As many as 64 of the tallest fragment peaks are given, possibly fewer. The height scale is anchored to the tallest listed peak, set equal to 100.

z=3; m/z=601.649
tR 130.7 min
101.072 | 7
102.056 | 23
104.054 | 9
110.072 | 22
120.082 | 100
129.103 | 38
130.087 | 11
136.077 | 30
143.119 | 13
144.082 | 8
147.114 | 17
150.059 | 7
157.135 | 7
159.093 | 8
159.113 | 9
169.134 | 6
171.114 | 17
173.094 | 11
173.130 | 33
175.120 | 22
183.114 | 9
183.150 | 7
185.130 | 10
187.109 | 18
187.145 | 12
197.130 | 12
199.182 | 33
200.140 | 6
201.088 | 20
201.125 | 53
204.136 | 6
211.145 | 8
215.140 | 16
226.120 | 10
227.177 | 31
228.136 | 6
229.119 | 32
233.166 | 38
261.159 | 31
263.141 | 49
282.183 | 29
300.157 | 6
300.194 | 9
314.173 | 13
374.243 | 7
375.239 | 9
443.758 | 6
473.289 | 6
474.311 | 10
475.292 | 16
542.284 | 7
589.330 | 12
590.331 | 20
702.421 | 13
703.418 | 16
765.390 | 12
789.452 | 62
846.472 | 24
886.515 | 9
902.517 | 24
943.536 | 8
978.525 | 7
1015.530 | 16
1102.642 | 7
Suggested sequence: IGEFNNIIHNFESIR 90%
Mods: none; Chemical formula: C81H123N23O24; Backbone bonds with an ion: 6 of 14; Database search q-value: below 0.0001; From protein: Exocyst complex component Sec8 (SEC8, A0A1D8PPF9); Location: 903-917; Taxon: Candida albicans; Precursor neutral mass: 1801.925 Da; Residues the ladder does not order: I1-G2, F4-I7, I8-H9, N10-E12, S13-I14
Fragment ions: {"102.056": "E immonium", "110.072": "H immonium", "120.082": "F immonium", "143.119": "a2", "171.114": "b2", "175.120": "y1", "300.157": "b3", "375.239": "y3", "765.390": "y6", "1015.530": "y8"}
Likely co-fragmented peptide: VELAELTSIGNSLTINK, 3+, precursor 601.34. Ions: y1 147.114, b2 229.119, y2 261.159, y3 374.243, y4 475.292, b5 542.284, y7 789.452, y8 846.472

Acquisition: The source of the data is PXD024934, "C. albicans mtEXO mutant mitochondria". Sample origin: Candida albicans. Sample conditions: material: isolated mitochondria; extract: FASP trypsin digest. Enzyme used for proteolysis: trypsin. Acquired on LTQ Orbitrap Elite with HCD.